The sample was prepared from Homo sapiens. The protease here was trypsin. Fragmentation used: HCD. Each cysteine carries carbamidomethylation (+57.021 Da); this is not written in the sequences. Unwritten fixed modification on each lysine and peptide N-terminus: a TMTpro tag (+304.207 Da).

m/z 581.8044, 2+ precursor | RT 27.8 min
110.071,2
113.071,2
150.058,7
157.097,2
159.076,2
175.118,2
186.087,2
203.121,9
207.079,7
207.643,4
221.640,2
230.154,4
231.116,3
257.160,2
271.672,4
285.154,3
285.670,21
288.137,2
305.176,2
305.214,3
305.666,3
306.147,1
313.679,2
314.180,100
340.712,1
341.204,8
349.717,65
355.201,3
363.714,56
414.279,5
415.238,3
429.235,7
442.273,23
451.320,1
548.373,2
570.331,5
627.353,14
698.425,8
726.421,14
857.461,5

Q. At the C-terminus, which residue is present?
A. M (methionine).

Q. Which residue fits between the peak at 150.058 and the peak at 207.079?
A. The distance between the peaks is 57.021, which fits the residue mass of glycine (G), 57.021.

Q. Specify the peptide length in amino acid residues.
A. 8 amino acid residues.

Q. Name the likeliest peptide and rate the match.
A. HQGVMVGM
Confidence: 99%

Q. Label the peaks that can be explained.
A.
150.058	y(1)
207.079	y(2)
306.147	y(3)
442.273	b(1)
570.331	b(2)
627.353	b(3)
726.421	b(4)
363.714	b(4)++
857.461	b(5)
429.235	b(5)++
288.137	y(3)-H2O
355.201	b(4)-NH3++
414.279	a(1)
698.425	a(4)
285.154	internal QGV
110.071	H immonium
305.214	intact tag

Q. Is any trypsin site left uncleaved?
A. None.

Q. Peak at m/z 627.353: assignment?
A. Identity of m/z 627.353: b(3) - the first 3 residues (HQG), charge 1+.

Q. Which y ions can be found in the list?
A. y1, y2 and y3.

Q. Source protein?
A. Actin, cytoplasmic 2 (ACTG1, P63261), residues 40 to 47; the same sequence is also encoded elsewhere (other genes: 6).